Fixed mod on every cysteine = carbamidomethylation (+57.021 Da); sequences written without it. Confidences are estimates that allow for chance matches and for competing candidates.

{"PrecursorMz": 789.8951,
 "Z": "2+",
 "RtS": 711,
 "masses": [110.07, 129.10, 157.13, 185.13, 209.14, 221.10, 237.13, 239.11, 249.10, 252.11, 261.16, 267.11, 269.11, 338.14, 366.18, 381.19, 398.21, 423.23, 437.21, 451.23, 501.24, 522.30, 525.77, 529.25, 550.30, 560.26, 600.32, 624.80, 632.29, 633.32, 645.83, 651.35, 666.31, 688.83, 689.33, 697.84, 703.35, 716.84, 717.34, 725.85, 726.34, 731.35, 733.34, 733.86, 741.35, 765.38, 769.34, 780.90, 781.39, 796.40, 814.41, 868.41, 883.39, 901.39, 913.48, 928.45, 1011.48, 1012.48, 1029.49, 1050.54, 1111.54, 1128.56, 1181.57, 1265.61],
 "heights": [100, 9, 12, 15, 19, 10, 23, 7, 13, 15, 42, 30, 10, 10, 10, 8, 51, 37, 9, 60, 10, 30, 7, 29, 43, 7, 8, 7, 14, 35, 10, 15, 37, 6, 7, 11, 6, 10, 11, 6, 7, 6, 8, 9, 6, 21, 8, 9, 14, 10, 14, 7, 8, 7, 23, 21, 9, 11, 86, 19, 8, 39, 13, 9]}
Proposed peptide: LAEHVTYVHMHNK
Certainty: 0.99
Calculated monoisotopic mass: 1577.7773 Da; Mass error: -1.0 ppm; Matched intensity: 85%; Cleavages seen: 11 of 12; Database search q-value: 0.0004; Protein match: DNA replication licensing factor MCM7 (MCM7, P38132); Residues: 612-624; Precursor neutral mass: 1577.776 Da
Peak annotations: 261.16 -> y2+ | 398.21 -> y3+ | 529.25 -> y4+ | 666.31 -> y5+ | 765.38 -> y6+ | 928.45 -> y7+ | 1029.49 -> y8+ | 1128.56 -> y9+ | 1265.61 -> y10+ | 633.32 -> y10++ | 697.84 -> y11++ | 185.13 -> b2+ | 451.23 -> b4+ | 550.30 -> b5+ | 651.35 -> b6+ | 814.41 -> b7+ | 913.48 -> b8+ | 1050.54 -> b9+ | 525.77 -> b9++ | 1181.57 -> b10+ | 716.84 -> b12++ | 129.10 -> y1-H2O+ | 381.19 -> y3-NH3+ | 1011.48 -> y8-H2O+ | 1111.54 -> y9-NH3+ | 624.80 -> y10-NH3++ | 688.83 -> y11-H2O++ | 796.40 -> b7-H2O+ | 157.13 -> a2+ | 423.23 -> a4+ | 522.30 -> a5+ | 209.14 -> HV-CO internal | 237.13 -> HV internal | 239.11 -> EH-CO internal | 249.10 -> EH-H2O internal | 252.11 -> HN internal | 267.11 -> EH internal | 269.11 -> HM internal | 366.18 -> EHV internal | 437.21 -> AEHV internal | 501.24 -> HVTY internal | 110.07 -> imm(H) | 689.33 -> y11-H2O++ isotope | 717.34 -> b12++ isotope

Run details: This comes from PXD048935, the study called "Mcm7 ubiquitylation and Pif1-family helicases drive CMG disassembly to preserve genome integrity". Species sampled: Saccharomyces cerevisiae. Peptides were produced with trypsin as the protease. Analysis was carried out on Orbitrap Exploris 480.